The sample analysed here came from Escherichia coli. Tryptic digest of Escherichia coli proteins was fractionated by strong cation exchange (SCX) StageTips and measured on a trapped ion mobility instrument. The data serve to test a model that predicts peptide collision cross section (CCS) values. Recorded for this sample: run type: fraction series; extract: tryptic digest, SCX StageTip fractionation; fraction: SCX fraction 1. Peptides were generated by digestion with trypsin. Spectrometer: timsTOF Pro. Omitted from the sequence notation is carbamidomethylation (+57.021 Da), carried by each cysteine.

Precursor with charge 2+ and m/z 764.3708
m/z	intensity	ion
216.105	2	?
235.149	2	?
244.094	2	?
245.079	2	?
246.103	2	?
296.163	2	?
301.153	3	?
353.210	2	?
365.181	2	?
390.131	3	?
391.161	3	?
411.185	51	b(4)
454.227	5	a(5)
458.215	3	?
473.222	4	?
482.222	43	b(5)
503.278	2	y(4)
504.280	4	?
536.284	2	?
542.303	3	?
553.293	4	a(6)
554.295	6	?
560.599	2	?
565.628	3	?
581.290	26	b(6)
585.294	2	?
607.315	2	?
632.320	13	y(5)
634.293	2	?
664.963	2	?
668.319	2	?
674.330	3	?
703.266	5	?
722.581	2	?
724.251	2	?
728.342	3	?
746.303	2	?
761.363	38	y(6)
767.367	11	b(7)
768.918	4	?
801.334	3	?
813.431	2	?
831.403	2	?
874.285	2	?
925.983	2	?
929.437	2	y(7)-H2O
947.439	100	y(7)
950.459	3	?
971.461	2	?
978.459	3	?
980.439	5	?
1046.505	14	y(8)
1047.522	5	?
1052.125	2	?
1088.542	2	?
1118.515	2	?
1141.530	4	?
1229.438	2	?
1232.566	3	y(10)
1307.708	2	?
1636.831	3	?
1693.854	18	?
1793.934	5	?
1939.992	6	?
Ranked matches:
1. [Gln->pyro-Glu]-QALDAVWEEEQVK (99%)
Mods: cyclisation to pyroglutamate on the N-terminus
Molecular formula: C68H102N16O24
Error: +1.2 ppm
Matched intensity: 66%
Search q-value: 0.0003